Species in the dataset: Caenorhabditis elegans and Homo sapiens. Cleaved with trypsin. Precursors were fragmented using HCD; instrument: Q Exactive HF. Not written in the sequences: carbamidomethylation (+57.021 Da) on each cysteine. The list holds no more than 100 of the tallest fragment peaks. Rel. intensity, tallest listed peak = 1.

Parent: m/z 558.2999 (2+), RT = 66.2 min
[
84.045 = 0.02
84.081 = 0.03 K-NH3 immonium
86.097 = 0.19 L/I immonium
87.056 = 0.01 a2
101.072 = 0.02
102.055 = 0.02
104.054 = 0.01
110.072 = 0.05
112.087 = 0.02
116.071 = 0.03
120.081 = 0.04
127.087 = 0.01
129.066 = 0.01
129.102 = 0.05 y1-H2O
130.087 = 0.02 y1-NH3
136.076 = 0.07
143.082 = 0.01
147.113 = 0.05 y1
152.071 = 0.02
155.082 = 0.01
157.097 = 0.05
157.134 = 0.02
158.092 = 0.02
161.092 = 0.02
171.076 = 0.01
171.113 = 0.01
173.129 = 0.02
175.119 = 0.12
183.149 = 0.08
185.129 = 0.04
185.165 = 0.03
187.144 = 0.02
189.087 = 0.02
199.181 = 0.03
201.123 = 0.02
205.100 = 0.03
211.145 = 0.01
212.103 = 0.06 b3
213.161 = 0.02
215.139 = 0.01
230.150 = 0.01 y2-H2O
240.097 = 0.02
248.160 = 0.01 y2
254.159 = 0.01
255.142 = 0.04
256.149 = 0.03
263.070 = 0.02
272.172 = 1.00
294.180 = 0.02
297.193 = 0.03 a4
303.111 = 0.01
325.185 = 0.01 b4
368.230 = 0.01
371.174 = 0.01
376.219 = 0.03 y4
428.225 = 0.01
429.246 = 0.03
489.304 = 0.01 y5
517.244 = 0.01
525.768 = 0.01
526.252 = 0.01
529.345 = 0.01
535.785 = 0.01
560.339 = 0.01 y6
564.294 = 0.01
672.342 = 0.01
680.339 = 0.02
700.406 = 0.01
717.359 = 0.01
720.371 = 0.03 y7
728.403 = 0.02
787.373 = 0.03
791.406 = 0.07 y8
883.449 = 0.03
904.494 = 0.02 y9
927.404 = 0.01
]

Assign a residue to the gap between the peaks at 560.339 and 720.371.
The spacing comes out at 160.032. That corresponds to cysteine (C) with carbamidomethylation, residue mass 160.031.

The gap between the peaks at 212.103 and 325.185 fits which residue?
Observed difference: 113.082. Matching residue: leucine or isoleucine (L/I). Residue mass: 113.084.

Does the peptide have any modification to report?
No, none.

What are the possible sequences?
GGPIACAIGATK - near certain, 99%